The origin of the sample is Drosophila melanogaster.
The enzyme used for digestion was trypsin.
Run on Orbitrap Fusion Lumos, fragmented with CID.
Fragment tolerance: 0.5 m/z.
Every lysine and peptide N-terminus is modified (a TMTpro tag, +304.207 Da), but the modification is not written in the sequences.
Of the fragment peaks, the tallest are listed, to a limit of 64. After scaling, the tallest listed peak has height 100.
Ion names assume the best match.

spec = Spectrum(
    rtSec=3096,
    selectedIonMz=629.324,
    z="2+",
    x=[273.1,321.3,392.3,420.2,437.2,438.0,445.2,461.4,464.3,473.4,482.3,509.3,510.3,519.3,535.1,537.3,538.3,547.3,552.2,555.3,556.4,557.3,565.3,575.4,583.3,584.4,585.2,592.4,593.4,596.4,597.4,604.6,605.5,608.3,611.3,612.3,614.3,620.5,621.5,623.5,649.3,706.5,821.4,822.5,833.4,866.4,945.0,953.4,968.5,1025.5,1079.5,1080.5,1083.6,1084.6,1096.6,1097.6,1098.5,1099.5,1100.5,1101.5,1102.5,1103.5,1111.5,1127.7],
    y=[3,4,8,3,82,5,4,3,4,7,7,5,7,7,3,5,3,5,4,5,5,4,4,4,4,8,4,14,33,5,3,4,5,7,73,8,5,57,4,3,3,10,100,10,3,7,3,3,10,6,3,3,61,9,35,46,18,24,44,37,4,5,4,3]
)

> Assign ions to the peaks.
437.2: y3 | 552.2: y4 | 866.4: y7 | 392.3: b1 | 592.4: b3 | 706.5: b4 | 821.4: b5 | 968.5: b6 | 1083.6: b7 | 420.2: y3-17 | 649.3: y5-17 | 461.4: b2-18 | 620.5: prec-18^2+ | 438.0: y3 M+1 | 822.5: b5 M+1 | 1084.6: b7 M+1

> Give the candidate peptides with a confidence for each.
SSLNDFDR (0.98)

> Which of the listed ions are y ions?
y3, y4 and y7.

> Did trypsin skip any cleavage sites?
None present.

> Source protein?
Large ribosomal subunit protein eL14 (RpL14, P55841), residues 102 to 109 (not unique: other genes encoding it, 1).